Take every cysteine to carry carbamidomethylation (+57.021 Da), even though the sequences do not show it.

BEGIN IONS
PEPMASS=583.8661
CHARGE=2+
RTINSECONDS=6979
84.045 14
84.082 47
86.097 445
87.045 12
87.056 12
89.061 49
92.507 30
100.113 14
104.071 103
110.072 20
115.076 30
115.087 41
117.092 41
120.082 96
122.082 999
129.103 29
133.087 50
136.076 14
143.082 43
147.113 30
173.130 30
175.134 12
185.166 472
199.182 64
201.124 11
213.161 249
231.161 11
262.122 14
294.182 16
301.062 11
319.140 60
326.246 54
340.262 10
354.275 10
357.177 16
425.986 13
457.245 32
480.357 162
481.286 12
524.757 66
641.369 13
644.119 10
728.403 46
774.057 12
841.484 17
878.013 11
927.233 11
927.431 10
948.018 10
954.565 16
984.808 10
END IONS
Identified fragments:
- 147.11: y(1) +K
- 294.18: y(2) +F
- 457.25: y(3) +Y
- 641.37: y(5) +AI
- 728.40: y(6) +S
- 841.48: y(7) +L
- 954.57: y(8) +L
- 213.16: b(2) +LV
- 326.25: b(3) +L
- 129.10: y(1)-H2O
- 185.17: a(2)
- 173.13: int(LS-CO)
- 201.12: int(LS)
- 84.08: imm(K-NH3)
- 86.10: imm(L/I)
- 120.08: imm(F)
- 136.08: imm(Y)
ID: LVLLSAIYFK (very strong)
Calculated mass: 1165.7111 Da
Error: +5.6 ppm
Intensity explained: 45%
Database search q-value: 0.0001
Source protein: Putative blood meal-induced serine protease inhibitor (A0A4D5S2M2)
Protein positions: 255-264
Precursor neutral mass: 1165.718 Da
Order not shown by the fragments: L1-V2, A6-I7

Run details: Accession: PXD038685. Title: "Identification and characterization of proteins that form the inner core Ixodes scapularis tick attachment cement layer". The study's record names Ixodes scapularis and Oryctolagus cuniculus. Proteins were cut into peptides with trypsin. The peptides were measured on Q Exactive HF.